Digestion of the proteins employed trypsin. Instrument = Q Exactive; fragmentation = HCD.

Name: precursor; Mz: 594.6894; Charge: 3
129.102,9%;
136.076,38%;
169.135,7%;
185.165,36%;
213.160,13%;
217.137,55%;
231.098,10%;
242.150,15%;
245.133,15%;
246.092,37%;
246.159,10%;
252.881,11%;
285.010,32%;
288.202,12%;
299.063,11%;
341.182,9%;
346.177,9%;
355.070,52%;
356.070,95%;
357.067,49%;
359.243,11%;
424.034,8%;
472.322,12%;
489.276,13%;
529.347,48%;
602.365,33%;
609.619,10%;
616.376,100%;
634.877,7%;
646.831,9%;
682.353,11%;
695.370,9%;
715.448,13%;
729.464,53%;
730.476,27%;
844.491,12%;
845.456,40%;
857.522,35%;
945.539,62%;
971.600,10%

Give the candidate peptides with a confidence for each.
IVEGVNSLLQLSGLLAR
Match probability: 99%

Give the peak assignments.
[(616.376, "y6"), (729.464, "y7"), (529.347, "y5"), (185.165, "a2"), (857.522, "y8"), (213.160, "b2"), (472.322, "y4"), (359.243, "y3"), (682.353, "b7-NH3"), (246.159, "y2")]